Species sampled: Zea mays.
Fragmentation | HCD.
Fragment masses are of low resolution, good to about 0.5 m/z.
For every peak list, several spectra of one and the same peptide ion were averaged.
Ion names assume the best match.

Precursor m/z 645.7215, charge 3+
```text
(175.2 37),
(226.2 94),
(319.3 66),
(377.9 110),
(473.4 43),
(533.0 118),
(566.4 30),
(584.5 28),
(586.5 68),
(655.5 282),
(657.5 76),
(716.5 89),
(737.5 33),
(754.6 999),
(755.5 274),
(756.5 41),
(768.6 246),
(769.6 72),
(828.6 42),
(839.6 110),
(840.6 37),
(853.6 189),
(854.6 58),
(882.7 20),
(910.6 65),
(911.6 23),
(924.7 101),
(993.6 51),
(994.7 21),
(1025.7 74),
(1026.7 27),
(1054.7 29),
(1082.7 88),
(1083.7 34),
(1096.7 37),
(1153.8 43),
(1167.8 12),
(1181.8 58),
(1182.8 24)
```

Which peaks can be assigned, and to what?
ion	m/z
y7	754.6
b7	655.5
b8	768.6
y8	853.6
b12-18^2	533.0
y7^2	377.9
b9	839.6
y9	924.7
b12	1082.7
y6	657.5
y10	1025.7
b8 13C	769.6
y5	586.5
b10	910.6
b13	1181.8
y8 13C	854.6
b11-18	993.6
y4	473.4
y1	175.2
y11	1096.7
b12 13C	1083.7
y7-17	737.5
b6-18	566.4
y10 13C	1026.7
b13 13C	1182.8
b10 13C	911.6
y12	1167.8

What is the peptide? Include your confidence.
- RVAVASALAATAVPALVQAR | 99%

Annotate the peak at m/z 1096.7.
The ion y11 gives the peak at m/z 1096.7; it corresponds to the last 11 residues (ATAVPALVQAR), charge 1+.

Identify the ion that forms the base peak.
m/z 754.6 is due to y7, that is, the last 7 residues (PALVQAR), charge 1+.

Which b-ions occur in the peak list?
b7, b8, b9, b10, b12 and b13.